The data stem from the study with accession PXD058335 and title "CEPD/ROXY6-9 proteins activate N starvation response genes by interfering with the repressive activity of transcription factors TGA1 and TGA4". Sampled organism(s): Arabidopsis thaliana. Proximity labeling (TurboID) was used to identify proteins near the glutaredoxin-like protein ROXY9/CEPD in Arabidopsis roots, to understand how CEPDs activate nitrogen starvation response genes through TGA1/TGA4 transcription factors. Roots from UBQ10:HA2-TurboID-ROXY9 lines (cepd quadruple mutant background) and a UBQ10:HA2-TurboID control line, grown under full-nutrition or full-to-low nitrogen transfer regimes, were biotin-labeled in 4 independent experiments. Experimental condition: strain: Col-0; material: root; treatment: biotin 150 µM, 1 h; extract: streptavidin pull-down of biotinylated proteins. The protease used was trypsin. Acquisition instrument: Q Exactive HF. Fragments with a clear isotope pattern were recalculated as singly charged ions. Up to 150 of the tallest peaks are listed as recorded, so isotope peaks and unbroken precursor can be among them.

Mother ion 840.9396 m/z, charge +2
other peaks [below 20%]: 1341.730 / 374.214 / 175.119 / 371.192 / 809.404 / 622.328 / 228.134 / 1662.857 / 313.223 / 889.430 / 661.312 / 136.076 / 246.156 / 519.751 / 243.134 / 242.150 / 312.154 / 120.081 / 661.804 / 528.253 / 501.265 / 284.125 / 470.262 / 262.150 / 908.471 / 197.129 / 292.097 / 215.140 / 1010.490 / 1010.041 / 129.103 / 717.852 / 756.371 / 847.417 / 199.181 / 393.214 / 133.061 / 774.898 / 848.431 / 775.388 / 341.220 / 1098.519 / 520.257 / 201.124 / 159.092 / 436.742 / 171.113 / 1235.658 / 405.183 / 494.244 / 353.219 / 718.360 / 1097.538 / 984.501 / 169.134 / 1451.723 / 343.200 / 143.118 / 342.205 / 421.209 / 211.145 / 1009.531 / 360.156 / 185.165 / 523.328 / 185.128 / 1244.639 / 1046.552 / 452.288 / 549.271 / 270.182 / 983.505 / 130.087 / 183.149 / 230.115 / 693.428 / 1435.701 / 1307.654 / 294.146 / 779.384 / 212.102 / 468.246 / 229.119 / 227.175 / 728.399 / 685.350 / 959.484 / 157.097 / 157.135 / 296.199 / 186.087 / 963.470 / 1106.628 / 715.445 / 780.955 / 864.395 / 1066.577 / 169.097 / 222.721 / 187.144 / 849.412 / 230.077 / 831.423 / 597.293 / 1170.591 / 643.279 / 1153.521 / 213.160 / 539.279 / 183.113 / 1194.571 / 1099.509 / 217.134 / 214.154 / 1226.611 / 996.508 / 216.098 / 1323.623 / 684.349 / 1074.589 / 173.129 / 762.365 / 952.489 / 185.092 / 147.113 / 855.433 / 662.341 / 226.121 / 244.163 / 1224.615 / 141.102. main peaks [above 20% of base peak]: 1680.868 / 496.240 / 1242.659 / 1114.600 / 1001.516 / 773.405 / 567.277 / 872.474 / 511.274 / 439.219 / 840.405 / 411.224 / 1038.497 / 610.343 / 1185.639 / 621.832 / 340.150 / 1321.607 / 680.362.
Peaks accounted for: y1 = 175.119, y2 = 246.156, y3 = 374.214, y4 = 511.274, y5 = 610.343, y6 = 773.405, y7 = 872.474, y7²⁺ = 436.742, y8 = 1001.516, y8²⁺ = 501.265, y9 = 1114.600, y10 = 1185.639, y11 = 1242.659, y11²⁺ = 621.832, y12 = 1341.730, b3 = 340.150, b4 = 439.219, b5 = 496.240, b6 = 567.277, b7 = 680.362, b8 = 809.404, b9 = 908.471, b12 = 1307.654, y4-NH3 = 494.244, y6-NH3 = 756.371, y8-H2O = 983.505, b4-H2O = 421.209, b6-H2O = 549.271, a3 = 312.154, a4 = 411.224, a5 = 468.246, a6 = 539.279, parent = 1680.868, int. VG-CO = 129.103, int. VG = 157.097, int. AL-CO = 157.135, int. AL = 185.128, int. LV-CO = 185.165, int. DL-CO = 201.124, int. LV = 213.160, int. LE-CO = 215.140, int. VGA = 228.134, int. DL = 229.119, int. GAL = 242.150, int. LE = 243.134, int. LVG = 270.182, int. LVGA = 341.220, int. GALE = 371.192, int. YVHQ = 528.253, Imm-Y = 136.076, y11²⁺ M+1 = 622.328
Candidate: (-17.03)-QDLVGALEVYVHQAR [99%]
Chemical formula: C75H117N21O23
Share of listed intensity explained: 74%
Bond coverage: 12 of 14
Neutral mass: 1679.865 Da